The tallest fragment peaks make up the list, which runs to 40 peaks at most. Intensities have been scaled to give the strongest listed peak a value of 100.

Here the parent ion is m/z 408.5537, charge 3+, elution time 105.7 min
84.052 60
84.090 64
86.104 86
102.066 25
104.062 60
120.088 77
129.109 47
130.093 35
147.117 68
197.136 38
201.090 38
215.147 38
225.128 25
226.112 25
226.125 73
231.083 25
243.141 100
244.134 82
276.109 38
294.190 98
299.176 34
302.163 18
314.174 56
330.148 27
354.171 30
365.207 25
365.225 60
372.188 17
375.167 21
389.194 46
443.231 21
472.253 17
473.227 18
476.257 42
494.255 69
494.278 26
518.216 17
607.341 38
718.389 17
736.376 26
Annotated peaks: 147.117 y1 +K; 294.190 y2 +F; 365.225 y3 +A; 494.255 y4 +E; 607.341 y5 +I; 736.376 y6 +E; 244.134 b3 +VSG; 375.167 b4 +M; 476.257 y4-H2O; 718.389 y6-H2O; 226.112 b3-H2O; 314.174 internal IEA; 389.194 internal SGML
Top candidate: VSGMLEIEAFK (0.99)
Mass error: +10.2 ppm | Explained intensity: 38% | Backbone bonds with an ion: 8 of 10 | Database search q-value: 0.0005 | Neutral mass: 1222.639 Da | Order not shown by the fragments: V1-G3

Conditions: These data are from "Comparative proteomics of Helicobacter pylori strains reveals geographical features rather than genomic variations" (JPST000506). The sample: organism: Helicobacter pylori. The digesting enzyme was trypsin.